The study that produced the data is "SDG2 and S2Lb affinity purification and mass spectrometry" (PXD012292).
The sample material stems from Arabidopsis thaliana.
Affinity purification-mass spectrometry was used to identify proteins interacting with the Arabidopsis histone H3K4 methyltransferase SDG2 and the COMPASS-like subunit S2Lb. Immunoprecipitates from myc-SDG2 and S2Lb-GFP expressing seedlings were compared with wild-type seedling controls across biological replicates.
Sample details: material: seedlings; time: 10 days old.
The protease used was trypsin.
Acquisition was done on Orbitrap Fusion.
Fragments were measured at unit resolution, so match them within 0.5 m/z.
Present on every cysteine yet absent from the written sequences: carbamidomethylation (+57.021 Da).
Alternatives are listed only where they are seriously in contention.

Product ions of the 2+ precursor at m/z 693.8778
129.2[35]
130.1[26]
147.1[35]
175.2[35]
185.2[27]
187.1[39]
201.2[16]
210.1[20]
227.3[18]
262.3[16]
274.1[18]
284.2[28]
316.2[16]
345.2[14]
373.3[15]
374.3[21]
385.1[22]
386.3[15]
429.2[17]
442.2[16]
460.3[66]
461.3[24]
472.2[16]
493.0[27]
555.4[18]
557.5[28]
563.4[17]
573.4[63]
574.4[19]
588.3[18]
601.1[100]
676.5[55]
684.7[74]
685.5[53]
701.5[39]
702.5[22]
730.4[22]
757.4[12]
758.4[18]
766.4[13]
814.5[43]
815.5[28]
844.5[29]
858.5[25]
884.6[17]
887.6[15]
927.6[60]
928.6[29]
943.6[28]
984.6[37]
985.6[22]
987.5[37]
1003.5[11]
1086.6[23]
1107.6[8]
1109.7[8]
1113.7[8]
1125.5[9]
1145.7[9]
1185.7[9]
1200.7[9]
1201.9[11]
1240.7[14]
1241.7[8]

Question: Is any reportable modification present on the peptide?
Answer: None.

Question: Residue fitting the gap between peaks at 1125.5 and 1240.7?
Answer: gap=115.2; residue=aspartate (D); residue mass=115.0

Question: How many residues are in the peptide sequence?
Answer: Its length is 13 residues.

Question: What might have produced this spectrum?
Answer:
- GESEGLLKLPTDK, confident

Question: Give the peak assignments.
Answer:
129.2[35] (y1-H2O)
130.1[26] (?)
147.1[35] (y1)
175.2[35] (?)
185.2[27] (?)
187.1[39] (b2)
201.2[16] (?)
210.1[20] (?)
227.3[18] (?)
262.3[16] (y2)
274.1[18] (b3)
284.2[28] (?)
316.2[16] (?)
345.2[14] (y3-H2O)
373.3[15] (?)
374.3[21] (?)
385.1[22] (b4-H2O)
386.3[15] (?)
429.2[17] (?)
442.2[16] (b5-H2O or y4-H2O)
460.3[66] (y4)
461.3[24] (y4 isotope)
472.2[16] (?)
493.0[27] (y9 2+)
555.4[18] (y5-H2O or b6-H2O)
557.5[28] (y10 2+)
563.4[17] (b11 2+)
573.4[63] (y5)
574.4[19] (y5 isotope)
588.3[18] (?)
601.1[100] (y11 2+)
676.5[55] (?)
684.7[74] (p-H2O 2+)
685.5[53] (?)
701.5[39] (y6)
702.5[22] (y6 isotope)
730.4[22] (?)
757.4[12] (?)
758.4[18] (?)
766.4[13] (?)
814.5[43] (y7 or b8)
815.5[28] (?)
844.5[29] (?)
858.5[25] (?)
884.6[17] (?)
887.6[15] (?)
927.6[60] (y8 or b9)
928.6[29] (?)
943.6[28] (?)
984.6[37] (y9)
985.6[22] (y9 isotope)
987.5[37] (?)
1003.5[11] (?)
1086.6[23] (?)
1107.6[8] (b11-H2O)
1109.7[8] (?)
1113.7[8] (y10)
1125.5[9] (b11)
1145.7[9] (?)
1185.7[9] (?)
1200.7[9] (y11)
1201.9[11] (?)
1240.7[14] (b12)
1241.7[8] (b12 isotope)

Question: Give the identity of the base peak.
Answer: m/z 601.1 corresponds to y11 2+, i.e. the last 11 residues (SEGLLKLPTDK), charge 2+.